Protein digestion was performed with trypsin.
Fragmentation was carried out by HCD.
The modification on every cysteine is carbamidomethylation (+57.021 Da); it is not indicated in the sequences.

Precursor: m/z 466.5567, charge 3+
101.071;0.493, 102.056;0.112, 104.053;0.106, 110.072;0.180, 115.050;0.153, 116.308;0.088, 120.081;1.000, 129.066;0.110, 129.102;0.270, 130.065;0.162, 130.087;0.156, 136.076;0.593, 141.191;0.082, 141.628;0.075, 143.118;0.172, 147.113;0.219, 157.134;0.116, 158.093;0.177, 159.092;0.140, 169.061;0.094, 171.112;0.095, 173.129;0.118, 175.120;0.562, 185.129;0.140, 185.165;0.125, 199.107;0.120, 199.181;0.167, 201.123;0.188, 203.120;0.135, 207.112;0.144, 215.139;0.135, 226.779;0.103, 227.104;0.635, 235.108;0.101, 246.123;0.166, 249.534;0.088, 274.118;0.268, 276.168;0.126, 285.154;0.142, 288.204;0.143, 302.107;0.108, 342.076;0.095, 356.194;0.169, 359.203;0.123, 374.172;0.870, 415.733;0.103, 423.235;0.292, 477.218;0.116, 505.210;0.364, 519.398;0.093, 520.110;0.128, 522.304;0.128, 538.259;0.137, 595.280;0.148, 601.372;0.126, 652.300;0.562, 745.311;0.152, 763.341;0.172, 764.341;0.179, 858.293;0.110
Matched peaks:
- imm(Q), 101.071
- imm(E), 102.056
- imm(M), 104.053
- int GG, 115.050
- imm(F), 120.081
- y1-NH3, 158.093
- y1, 175.120
- a2, 199.107
- b2, 227.104
- y2, 276.168
- int IQGG, 356.194
- b3, 374.172
- y3, 423.235
- a4, 477.218
- b4, 505.210
- y4, 538.259
- y5, 595.280
- y6, 652.300
- y7-NH3, 763.341
Call: PEFMIQGGDFTR
Est. probability: 0.99
Chemical formula: C62H92N16O19S
Precursor mass error: +2.7 ppm
Bonds covered: 9 of 11
Peptide ends: one end was not made by the enzyme
Order taken from the database: P1-E2, I5-Q6